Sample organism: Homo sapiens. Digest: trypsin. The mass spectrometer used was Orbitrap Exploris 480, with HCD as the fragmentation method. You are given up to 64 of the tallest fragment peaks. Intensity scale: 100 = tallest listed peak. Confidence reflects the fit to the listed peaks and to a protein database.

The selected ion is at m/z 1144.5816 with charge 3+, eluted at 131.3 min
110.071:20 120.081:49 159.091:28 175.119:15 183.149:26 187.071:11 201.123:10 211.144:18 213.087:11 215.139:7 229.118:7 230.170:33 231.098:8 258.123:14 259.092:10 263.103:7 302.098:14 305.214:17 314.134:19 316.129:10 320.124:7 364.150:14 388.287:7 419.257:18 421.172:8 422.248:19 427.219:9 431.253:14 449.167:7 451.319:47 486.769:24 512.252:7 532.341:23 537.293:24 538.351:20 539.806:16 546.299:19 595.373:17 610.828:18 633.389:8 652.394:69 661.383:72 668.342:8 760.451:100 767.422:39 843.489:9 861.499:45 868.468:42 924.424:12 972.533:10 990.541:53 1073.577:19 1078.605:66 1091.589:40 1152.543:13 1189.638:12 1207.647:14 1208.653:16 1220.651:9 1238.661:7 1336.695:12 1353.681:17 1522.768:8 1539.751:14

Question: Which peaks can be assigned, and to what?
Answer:
m/z 451.319: y1
m/z 538.351: y2
m/z 595.373: y3
m/z 652.394: y4
m/z 767.422: y5
m/z 868.468: y6
m/z 1078.605: y8
m/z 539.806: y8++
m/z 1207.647: y9
m/z 1336.695: y10
m/z 1522.768: y11
m/z 419.257: b1
m/z 532.341: b2
m/z 661.383: b3
m/z 760.451: b4
m/z 861.499: b5
m/z 990.541: b6
m/z 1091.589: b7
m/z 1238.661: b8
m/z 1353.681: b9
m/z 1539.751: b11
m/z 1189.638: y9-H2O
m/z 843.489: b5-H2O
m/z 972.533: b6-H2O
m/z 1073.577: b7-H2O
m/z 1220.651: b8-H2O
m/z 633.389: a3
m/z 183.149: int. PL-CO
m/z 187.071: int. GE
m/z 201.123: int. VT
m/z 211.144: int. PL
m/z 213.087: int. TE-H2O
m/z 215.139: int. LT
m/z 229.118: int. EV
m/z 231.098: int. TE
m/z 258.123: int. AW
m/z 259.092: int. EE
m/z 263.103: int. FD
m/z 302.098: int. DGE
m/z 316.129: int. WE
m/z 320.124: int. FDG
m/z 364.150: int. TFD
m/z 421.172: int. TFDG
m/z 427.219: int. PLTD
m/z 449.167: int. FDGE
m/z 120.081: imm(F)
m/z 159.091: imm(W)
m/z 305.214: intact tag
m/z 1208.653: y9 13C

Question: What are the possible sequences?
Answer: [TMTpro]-NLEVTETFDGEVSLAWEEPLTDGGSK[TMTpro] (99%)